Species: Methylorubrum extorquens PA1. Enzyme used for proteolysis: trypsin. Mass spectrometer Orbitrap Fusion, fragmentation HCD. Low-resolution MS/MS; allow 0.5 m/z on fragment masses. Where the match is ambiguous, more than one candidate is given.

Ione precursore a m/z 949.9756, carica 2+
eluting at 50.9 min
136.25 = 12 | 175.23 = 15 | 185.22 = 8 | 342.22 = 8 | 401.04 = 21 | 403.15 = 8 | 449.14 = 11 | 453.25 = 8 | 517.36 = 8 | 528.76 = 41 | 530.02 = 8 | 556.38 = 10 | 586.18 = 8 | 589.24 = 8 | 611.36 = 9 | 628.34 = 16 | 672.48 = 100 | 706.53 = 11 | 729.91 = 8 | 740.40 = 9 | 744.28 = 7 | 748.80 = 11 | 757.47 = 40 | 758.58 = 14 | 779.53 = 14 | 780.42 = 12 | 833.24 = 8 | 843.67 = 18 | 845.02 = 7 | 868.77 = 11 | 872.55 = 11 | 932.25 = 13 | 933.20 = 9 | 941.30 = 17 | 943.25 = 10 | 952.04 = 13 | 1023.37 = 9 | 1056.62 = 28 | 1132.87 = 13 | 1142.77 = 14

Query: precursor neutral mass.
1897.937 Da, where the mass equals 2 times (m/z − 1.00728).

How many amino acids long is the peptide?
Peptide length = 17 residues.

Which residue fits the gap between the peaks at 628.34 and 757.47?
A residue mass of 129.04, that of glutamate (E), matches the observed gap of 129.13.

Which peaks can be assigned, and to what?
| m/z | ion |
|---|---|
| 175.23 | y1 |
| 628.34 | y5 |
| 757.47 | y6 |
| 872.55 | y7 |
| 1056.62 | y9 |
| 528.76 | y9++ |
| 586.18 | y10++ |
| 672.48 | y12++ |
| 729.91 | y13++ |
| 779.53 | y14++ |
| 342.22 | b3 |
| 556.38 | b5 |
| 843.67 | b8 |
| 1142.77 | b11 |
| 611.36 | y5-NH3 |
| 740.40 | y6-NH3 |
| 185.22 | a2 |
| 941.30 | precursor-H2O++ |
| 758.58 | y6 iso1 |

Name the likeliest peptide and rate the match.
VLEVDTADLADEPARER
Certainty: 99%
Runners-up: none found

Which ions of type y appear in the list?
y1, y5, y6, y7, y9, y10, y12, y13 and y14.

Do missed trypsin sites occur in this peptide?
Count: 1. Location: after R15.

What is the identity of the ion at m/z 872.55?
At m/z 872.55: y7, corresponding to the last 7 residues (DEPARER), charge 1+.

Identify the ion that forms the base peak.
At m/z 672.48 the ion is y12++, which denotes the last 12 residues (TADLADEPARER), charge 2+.